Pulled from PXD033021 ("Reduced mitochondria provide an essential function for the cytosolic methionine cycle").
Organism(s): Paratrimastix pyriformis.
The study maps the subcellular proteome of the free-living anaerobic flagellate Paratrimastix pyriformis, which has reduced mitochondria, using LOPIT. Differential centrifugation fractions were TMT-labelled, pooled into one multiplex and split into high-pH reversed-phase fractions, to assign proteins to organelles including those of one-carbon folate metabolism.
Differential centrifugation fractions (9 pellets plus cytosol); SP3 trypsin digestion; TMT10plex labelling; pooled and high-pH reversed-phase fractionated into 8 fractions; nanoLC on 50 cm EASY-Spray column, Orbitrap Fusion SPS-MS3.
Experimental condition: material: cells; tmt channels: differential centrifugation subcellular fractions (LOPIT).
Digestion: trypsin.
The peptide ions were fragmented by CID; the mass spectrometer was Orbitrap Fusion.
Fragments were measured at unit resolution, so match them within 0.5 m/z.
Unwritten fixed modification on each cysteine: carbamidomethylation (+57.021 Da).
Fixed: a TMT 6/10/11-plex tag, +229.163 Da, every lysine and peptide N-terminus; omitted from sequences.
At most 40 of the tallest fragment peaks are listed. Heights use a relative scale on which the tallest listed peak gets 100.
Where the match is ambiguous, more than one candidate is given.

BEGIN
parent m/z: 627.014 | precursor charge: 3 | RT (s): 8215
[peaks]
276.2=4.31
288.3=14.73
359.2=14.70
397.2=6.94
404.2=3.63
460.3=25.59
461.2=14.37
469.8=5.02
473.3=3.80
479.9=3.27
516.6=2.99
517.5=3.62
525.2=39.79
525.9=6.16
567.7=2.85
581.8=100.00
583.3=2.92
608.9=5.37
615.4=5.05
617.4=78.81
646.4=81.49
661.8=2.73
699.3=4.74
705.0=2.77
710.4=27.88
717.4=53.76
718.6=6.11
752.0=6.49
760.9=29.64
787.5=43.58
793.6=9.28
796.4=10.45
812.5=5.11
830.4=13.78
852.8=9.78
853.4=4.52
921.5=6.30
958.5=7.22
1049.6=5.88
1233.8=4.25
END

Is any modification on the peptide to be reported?
No modifications to list.

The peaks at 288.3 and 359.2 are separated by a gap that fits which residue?
The distance between the peaks is 70.9, which fits the residue mass of alanine (A), 71.0.

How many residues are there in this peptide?
Its length is 14 residues.

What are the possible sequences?
SSIEFQQLAWTALR, 99%

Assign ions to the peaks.
288.3 y2 | 359.2 y3 | 404.2 b2 | 460.3 y4 | 479.9 y8++ | 525.2 b7++ | 581.8 b8++ | 617.4 y10++ or b9++ | 646.4 y5 or b4 | 710.4 b10++ | 717.4 y6 | 752.0 b11-H2O++ | 760.9 b11++ | 787.5 b12-H2O++ | 793.6 b5 | 796.4 b12++ | 812.5 y7-H2O | 830.4 y7 | 852.8 b13++ | 921.5 b6 | 958.5 y8 | 1049.6 b7

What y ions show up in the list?
y2, y3, y4, y6, y7 and y8.